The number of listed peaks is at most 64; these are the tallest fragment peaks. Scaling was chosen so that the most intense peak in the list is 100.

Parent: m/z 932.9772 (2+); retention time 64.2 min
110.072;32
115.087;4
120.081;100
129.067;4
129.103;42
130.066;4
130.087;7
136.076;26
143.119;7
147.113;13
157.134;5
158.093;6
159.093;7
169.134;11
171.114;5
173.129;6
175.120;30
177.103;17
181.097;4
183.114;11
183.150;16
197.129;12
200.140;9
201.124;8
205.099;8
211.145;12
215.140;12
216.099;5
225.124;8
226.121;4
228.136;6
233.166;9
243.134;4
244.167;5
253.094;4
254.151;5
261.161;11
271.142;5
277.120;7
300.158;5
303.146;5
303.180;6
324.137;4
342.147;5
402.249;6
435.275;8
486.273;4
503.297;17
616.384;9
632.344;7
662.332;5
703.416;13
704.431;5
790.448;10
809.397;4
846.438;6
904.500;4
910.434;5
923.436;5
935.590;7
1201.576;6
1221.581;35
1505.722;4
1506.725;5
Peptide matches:
1) LFVGNLPYDVDSEGLAR (prob. 0.95)
Precursor error: +1.7 ppm | Bond coverage: 8 of 16 | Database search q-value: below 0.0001 | Precursor neutral mass: 1863.940 Da | Order not fixed by the main ion series: L1-F2, G4-L6, P7-Y8, V10-D11, S12-G14, L15-A16
Peak identities:
mz,ion
120.081,imm. F
1221.581,y11
175.120,y1
136.076,imm. Y
261.161,b2
233.166,a2
632.344,y6
846.438,y8
158.093,y1-17
271.142,int(VGN)
1506.725,b14
300.158,int(EGL)
904.500,b8
1505.722,y14

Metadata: Peptides were produced with trypsin as the protease. Which fragmentation method? HCD.